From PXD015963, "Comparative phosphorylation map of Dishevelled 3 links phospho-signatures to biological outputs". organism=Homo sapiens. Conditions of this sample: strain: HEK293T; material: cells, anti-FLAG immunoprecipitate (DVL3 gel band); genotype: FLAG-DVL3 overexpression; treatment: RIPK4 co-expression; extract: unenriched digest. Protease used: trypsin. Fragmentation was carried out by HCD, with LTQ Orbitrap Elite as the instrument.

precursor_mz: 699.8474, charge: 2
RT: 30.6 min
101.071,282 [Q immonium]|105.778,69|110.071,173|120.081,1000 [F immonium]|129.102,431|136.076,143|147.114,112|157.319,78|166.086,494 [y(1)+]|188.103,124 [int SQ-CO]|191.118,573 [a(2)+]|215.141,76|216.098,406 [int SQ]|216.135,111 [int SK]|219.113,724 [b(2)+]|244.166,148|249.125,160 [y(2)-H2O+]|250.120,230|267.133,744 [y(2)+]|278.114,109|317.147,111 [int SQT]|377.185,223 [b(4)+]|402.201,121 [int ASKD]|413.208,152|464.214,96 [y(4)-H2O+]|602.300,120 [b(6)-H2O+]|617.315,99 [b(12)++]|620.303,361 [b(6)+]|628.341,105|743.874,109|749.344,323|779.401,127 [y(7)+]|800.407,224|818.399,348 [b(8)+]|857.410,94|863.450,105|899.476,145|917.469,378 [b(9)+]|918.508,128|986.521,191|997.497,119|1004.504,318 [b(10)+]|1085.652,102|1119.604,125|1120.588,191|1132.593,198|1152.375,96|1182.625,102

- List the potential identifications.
  FAASKDPTVSQTF
Certainty: 99%